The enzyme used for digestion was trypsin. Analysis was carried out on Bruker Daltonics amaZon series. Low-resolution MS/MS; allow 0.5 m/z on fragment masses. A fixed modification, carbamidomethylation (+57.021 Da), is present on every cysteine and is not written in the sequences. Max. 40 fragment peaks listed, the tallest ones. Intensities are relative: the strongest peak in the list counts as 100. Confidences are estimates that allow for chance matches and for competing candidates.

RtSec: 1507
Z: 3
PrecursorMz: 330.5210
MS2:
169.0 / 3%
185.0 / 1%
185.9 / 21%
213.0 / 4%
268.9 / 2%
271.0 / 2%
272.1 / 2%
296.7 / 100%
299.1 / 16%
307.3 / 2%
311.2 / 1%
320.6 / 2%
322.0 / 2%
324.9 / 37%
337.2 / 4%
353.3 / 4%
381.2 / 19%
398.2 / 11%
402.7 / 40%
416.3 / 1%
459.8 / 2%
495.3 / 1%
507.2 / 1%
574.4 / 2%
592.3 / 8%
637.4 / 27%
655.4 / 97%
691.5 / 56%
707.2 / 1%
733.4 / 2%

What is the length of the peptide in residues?
Residues: 10.

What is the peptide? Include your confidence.
  ANLVPPHGGK: almost certain

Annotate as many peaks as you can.
691.5: y7+ | 402.7: y8++ | 268.9: y8+++ | 459.8: y9++ | 185.9: b2+ | 299.1: b3+ | 337.2: y7-H2O++ | 169.0: b2-NH3+ | 296.7: y6++ or b6++ | 381.2: b4-NH3+ or y4-NH3+ | 398.2: y4+ or b4+ | 324.9: precursor-H2O+++

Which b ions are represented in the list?
b2 and b3.

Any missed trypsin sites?
Zero missed sites.

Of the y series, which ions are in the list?
y7, y8 and y9.

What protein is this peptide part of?
sulfate adenylyltransferase (sat, A0A975BU56), residues 2 to 11.